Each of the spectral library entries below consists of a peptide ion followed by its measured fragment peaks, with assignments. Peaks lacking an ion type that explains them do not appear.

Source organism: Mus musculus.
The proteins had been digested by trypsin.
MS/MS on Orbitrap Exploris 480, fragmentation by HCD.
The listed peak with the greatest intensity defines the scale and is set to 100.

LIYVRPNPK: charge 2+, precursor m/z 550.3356
productMz:986.5795 int:12 annotation:y8
productMz:873.4938 int:100 annotation:y7
productMz:710.4323 int:18 annotation:y6
productMz:693.4088 int:2 annotation:y6-NH3
productMz:645.4119 int:5 annotation:b5
productMz:611.3640 int:7 annotation:y5
productMz:493.7938 int:19 annotation:y8 2+
productMz:455.2589 int:5 annotation:y4
productMz:437.2514 int:20 annotation:y7 2+
productMz:428.7375 int:2 annotation:y7-NH3 2+
productMz:390.2396 int:3 annotation:b3
productMz:244.1659 int:12 annotation:y2
productMz:227.1758 int:22 annotation:b2
productMz:199.1807 int:71 annotation:a2
productMz:147.1128 int:4 annotation:y1
productMz:136.0760 int:9 annotation:Imm-Y
productMz:129.1020 int:8 annotation:y1-H2O
Posterior probability: 99%

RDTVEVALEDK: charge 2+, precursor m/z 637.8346
productMz:1128.5496 int:55 annotation:b10
productMz:1013.5238 int:95 annotation:b9
productMz:985.5346 int:26 annotation:y9-H2O
productMz:884.4842 int:57 annotation:b8
productMz:771.4025 int:79 annotation:b7
productMz:700.3651 int:42 annotation:b6
productMz:601.2935 int:39 annotation:b5
productMz:575.3065 int:23 annotation:y5
productMz:504.2654 int:14 annotation:y4
productMz:391.1836 int:28 annotation:y3
productMz:386.2070 int:17 annotation:b7 2+
productMz:373.1732 int:31 annotation:y3-H2O
productMz:262.1397 int:100 annotation:y2
productMz:147.1128 int:77 annotation:y1
productMz:130.0861 int:26 annotation:y1-NH3
productMz:129.1025 int:70 annotation:y1-H2O
Posterior probability: 99%

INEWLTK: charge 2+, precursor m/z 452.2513
productMz:790.4101 int:100 annotation:y6
productMz:773.3842 int:31 annotation:y6-NH3
productMz:772.3989 int:5 annotation:y6-H2O
productMz:676.3676 int:40 annotation:y5
productMz:658.3559 int:8 annotation:y5-H2O
productMz:547.3248 int:21 annotation:y4
productMz:543.2570 int:9 annotation:b4
productMz:529.3120 int:1 annotation:y4-H2O
productMz:526.2303 int:4 annotation:b4-NH3
productMz:443.7373 int:3 annotation:p-NH3 2+
productMz:430.1730 int:18 annotation:internal-NEW
productMz:429.2135 int:2 annotation:internal-EWL
productMz:401.2186 int:2 annotation:internal-WLT
productMz:383.2081 int:2 annotation:internal-WLT-H2O
productMz:361.2454 int:18 annotation:y3
productMz:357.1791 int:5 annotation:b3
productMz:343.2338 int:1 annotation:y3-H2O
productMz:340.1517 int:1 annotation:b3-NH3
productMz:316.1287 int:5 annotation:internal-EW
productMz:298.1183 int:1 annotation:internal-EW-H2O
productMz:288.1344 int:2 annotation:internal-EW-CO
productMz:248.1608 int:28 annotation:y2
productMz:244.0931 int:9 annotation:internal-NE
productMz:230.1508 int:5 annotation:y2-H2O
productMz:228.1344 int:15 annotation:b2
productMz:215.1401 int:3 annotation:internal-LT
productMz:211.1078 int:9 annotation:b2-NH3
productMz:200.1401 int:6 annotation:a2
productMz:159.0918 int:12 annotation:Imm-W
productMz:147.1128 int:13 annotation:y1
productMz:130.0862 int:6 annotation:y1-NH3
productMz:129.1023 int:6 annotation:y1-H2O
Posterior probability: 99%

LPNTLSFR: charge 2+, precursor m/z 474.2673
productMz:834.4488 int:38 annotation:y7
productMz:737.3940 int:88 annotation:y6
productMz:720.3707 int:14 annotation:y6-NH3
productMz:623.3514 int:47 annotation:y5
productMz:522.3060 int:20 annotation:y4
productMz:417.7272 int:100 annotation:y7 2+
productMz:409.2187 int:54 annotation:y3
productMz:408.7220 int:28 annotation:y7-H2O 2+
productMz:211.1441 int:10 annotation:b2
productMz:183.1495 int:15 annotation:a2
productMz:175.1191 int:30 annotation:y1
productMz:120.0807 int:35 annotation:Imm-F
Posterior probability: 90%

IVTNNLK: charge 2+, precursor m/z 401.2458
productMz:688.3986 int:42 annotation:y6
productMz:670.3879 int:7 annotation:y6-H2O
productMz:589.3300 int:100 annotation:y5
productMz:572.3065 int:5 annotation:y5-NH3
productMz:571.3214 int:2 annotation:y5-H2O
productMz:542.2916 int:3 annotation:b5
productMz:525.2687 int:2 annotation:b5-NH3
productMz:524.2811 int:1 annotation:b5-H2O
productMz:488.2813 int:5 annotation:y4
productMz:471.2548 int:1 annotation:y4-NH3
productMz:443.2239 int:6 annotation:internal-TNNL
productMz:429.2108 int:2 annotation:internal-VTNN
productMz:392.2412 int:3 annotation:p-H2O 2+
productMz:374.2398 int:5 annotation:y3
productMz:357.2134 int:2 annotation:y3-NH3
productMz:330.1411 int:12 annotation:internal-TNN
productMz:260.1969 int:4 annotation:y2
productMz:229.0930 int:1 annotation:internal-NN
productMz:216.0980 int:7 annotation:internal-TN
productMz:213.1598 int:17 annotation:b2
productMz:185.1647 int:69 annotation:a2
productMz:147.1120 int:3 annotation:y1
productMz:130.0858 int:1 annotation:y1-NH3
productMz:129.1019 int:2 annotation:y1-H2O
Posterior probability: 98%